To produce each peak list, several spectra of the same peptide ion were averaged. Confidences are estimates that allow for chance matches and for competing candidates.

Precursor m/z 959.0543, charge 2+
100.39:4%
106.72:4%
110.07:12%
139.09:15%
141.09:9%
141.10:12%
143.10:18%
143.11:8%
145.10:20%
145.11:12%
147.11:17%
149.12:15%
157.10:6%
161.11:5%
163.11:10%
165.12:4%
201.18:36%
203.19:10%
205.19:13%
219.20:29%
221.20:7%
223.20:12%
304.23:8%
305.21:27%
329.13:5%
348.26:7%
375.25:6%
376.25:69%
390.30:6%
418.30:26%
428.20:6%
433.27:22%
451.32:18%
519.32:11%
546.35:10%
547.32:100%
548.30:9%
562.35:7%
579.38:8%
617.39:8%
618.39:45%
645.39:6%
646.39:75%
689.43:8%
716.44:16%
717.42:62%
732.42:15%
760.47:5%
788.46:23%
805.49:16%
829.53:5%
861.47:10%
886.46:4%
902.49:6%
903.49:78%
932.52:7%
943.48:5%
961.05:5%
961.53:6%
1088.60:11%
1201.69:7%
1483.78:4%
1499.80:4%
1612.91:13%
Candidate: [iTRAQ8plex]-LQADEVQLHQK[iTRAQ8plex]
Estimated probability: 0.99
Elemental formula: C70[13C]14H141N23[15N]2O25
Monoisotopic mass: 1916.0941 Da
From protein: LPS-assembly protein LptD (lptD, P31554)
Protein's organism: Escherichia coli
Order not fixed by the main ion series: V6-Q7
Ions assigned: imm(H) (110.07), cleaved tag (305.21), a(1) (390.30), b(1) (418.30), y(1) (451.32), b(2) (546.35), y(2)-17 (562.35), y(2) (579.38), b(3) (617.39), y(3) (716.44), b(4) (732.42), y(4) (829.53), b(5) (861.47), b(6)-17 (943.48), b(7) (1088.60), b(8) (1201.69), y(10) (1499.80)

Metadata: The sample comes from Escherichia coli. Tandem mass spectra were obtained by HCD.